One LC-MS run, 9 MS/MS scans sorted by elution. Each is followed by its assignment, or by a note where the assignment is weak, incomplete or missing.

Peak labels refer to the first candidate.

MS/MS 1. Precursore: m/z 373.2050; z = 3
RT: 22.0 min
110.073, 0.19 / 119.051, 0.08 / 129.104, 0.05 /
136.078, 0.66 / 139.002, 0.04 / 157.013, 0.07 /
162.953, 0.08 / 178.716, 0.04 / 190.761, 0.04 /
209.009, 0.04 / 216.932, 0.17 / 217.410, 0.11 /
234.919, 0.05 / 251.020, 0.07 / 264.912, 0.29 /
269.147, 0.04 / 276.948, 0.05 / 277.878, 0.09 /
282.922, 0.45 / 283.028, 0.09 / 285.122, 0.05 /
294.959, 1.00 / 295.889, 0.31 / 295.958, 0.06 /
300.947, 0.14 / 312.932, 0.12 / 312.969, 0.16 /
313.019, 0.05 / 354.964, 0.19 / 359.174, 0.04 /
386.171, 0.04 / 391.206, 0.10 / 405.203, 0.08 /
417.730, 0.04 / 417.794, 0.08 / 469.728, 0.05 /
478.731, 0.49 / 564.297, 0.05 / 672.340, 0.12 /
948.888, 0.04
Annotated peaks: none made
Leading candidate: none found

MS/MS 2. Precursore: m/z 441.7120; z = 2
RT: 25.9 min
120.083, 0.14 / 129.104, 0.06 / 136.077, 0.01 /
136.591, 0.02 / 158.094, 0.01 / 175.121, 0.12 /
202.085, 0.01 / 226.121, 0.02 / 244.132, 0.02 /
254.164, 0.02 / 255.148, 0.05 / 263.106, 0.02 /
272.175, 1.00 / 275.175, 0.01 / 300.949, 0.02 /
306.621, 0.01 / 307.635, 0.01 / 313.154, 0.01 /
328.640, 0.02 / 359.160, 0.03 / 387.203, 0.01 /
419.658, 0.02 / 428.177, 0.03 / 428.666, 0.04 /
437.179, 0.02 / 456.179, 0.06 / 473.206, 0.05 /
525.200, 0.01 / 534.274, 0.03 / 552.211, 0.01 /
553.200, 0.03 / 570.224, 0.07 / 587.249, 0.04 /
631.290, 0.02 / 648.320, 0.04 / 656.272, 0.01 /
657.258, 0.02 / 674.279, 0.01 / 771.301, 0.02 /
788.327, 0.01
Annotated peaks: none made
Leading candidate: unassigned

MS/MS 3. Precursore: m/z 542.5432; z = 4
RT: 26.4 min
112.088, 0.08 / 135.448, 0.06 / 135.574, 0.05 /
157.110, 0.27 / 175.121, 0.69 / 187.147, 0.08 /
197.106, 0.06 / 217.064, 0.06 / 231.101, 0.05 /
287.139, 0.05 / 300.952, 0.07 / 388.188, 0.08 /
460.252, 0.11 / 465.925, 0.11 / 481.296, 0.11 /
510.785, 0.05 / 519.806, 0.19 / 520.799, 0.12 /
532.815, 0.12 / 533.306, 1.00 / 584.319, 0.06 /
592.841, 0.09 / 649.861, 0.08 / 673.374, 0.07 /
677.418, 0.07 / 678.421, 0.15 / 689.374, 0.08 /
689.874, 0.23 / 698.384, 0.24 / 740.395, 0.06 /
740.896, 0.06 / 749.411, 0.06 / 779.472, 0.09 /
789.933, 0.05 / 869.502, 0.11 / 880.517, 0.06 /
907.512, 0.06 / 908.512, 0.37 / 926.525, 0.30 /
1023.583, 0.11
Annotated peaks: none made
Leading candidate: no peptide assigned

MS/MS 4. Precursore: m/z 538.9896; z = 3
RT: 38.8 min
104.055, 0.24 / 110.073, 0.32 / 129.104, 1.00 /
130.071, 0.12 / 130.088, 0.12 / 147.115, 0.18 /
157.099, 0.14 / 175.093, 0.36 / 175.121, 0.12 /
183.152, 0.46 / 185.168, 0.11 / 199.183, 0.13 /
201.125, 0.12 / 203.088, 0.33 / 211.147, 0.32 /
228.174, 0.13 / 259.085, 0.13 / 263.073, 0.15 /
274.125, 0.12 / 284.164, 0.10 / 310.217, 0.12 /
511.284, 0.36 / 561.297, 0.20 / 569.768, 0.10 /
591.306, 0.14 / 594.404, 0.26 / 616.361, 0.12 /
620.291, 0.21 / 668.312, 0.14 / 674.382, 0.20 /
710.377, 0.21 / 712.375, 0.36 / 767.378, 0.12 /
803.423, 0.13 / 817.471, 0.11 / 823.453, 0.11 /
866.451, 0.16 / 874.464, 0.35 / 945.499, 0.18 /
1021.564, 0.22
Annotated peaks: y1 +K at 147.12; y5 at 710.38; y6 +L at 823.45; y8 +PT at 1021.56; y8²⁺ at 511.28; y10²⁺ +PI at 616.36; b2 +GV at 157.10; b6 at 594.40; y1-NH3 at 130.09; a2 at 129.10; a3 at 228.17; immonium M at 104.06
Leading candidate: GVVKPIPTLYRPM(+15.99)K - 90%
Mass error: +8.8 ppm
Share of listed intensity explained: 36%
Cleavages seen: 6 of 13

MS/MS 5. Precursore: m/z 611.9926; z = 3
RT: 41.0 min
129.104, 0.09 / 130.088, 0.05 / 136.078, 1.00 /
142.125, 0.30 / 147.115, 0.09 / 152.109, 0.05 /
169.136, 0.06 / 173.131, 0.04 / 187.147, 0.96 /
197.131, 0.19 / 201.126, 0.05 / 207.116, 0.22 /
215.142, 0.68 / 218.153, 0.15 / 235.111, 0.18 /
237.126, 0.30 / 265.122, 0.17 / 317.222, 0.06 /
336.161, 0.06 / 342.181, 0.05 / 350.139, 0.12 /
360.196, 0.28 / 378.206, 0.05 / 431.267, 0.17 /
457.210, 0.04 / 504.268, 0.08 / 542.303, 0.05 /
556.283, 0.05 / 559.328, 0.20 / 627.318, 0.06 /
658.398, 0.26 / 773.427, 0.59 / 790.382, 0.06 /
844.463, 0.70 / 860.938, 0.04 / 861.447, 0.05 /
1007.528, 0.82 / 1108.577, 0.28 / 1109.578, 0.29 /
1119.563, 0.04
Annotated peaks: none made
Leading candidate: unidentified

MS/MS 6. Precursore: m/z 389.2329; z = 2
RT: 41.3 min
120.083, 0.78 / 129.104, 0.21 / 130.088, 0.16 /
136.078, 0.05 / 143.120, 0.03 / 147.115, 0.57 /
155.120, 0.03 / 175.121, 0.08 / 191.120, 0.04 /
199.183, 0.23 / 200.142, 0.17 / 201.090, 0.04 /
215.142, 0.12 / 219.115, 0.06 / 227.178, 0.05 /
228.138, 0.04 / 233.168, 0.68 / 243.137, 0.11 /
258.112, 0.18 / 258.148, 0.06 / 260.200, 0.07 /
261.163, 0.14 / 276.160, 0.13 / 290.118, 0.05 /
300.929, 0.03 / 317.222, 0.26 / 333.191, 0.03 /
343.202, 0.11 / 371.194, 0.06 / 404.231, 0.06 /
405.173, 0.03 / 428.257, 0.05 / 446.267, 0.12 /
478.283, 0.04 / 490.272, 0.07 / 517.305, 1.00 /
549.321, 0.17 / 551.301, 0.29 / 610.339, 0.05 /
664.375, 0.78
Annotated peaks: y1 +K at 147.12; y2 +L at 260.20; y3 +G at 317.22; y4 +E at 446.27; y5 +A at 517.31; y6 +F at 664.38; b2 +LF at 261.16; y1-H2O at 129.10; y1-NH3 at 130.09; y4-H2O at 428.26; a2 at 233.17; int(FA-CO) at 191.12; int(AE) at 201.09; int(FA) at 219.12; int(AEG) at 258.11; immonium F at 120.08
Leading candidate: LFAEGLK - 98%
Mass error: +10.3 ppm
Share of listed intensity explained: 71%
Cleavages seen: 6 of 6

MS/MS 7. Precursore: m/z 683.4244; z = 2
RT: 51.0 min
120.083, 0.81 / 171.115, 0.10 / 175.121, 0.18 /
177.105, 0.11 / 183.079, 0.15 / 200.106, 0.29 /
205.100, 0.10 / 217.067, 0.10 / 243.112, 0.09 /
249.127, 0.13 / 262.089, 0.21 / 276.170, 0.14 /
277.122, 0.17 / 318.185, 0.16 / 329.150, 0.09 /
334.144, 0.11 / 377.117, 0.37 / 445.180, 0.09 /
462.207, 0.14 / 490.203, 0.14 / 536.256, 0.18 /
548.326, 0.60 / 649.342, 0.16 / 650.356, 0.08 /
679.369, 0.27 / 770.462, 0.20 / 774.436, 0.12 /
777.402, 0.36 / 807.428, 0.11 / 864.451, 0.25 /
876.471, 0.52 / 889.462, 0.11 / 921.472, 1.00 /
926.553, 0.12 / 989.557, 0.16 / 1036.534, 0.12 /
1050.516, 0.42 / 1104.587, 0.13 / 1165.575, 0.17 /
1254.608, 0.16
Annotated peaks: y1 +R at 175.12; y7 at 770.46; y9 +GV at 926.55
Leading candidate: VVAGIGVPQISAVR - 50%

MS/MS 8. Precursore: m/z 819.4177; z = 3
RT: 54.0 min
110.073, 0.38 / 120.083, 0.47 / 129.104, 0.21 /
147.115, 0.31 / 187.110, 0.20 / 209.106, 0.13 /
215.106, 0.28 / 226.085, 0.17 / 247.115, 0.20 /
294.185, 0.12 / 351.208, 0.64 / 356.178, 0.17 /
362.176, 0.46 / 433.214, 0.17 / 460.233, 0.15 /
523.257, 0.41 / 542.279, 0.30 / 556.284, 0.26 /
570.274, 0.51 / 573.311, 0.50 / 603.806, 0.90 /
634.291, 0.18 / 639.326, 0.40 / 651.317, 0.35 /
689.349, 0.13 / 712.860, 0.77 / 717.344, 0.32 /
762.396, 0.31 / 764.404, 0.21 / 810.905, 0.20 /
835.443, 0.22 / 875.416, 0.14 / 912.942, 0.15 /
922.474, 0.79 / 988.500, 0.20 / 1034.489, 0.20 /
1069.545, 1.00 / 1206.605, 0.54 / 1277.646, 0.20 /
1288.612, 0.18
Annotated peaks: none made
Leading candidate: unidentified

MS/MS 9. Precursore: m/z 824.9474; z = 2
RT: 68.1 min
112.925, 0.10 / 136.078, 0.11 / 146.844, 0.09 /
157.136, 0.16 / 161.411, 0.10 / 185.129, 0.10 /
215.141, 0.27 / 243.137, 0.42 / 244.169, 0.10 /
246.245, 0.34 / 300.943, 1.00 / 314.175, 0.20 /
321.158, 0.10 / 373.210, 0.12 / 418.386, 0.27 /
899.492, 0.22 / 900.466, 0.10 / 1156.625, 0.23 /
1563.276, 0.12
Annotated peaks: none made
Leading candidate: no confident match

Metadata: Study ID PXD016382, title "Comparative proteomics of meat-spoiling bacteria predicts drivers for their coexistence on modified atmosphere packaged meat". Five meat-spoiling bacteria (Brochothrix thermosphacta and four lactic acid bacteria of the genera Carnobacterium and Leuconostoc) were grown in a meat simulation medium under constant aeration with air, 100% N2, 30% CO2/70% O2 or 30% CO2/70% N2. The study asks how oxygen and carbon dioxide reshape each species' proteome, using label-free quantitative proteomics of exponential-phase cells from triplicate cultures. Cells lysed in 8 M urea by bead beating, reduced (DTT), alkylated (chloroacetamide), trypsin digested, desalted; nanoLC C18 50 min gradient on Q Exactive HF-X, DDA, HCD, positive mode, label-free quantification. Conditions of this sample: material: bacterial cells; medium: meat simulation medium; time: exponential growth phase. The digestion used trypsin. Recorded with HCD fragmentation (instrument: Q Exactive HF-X).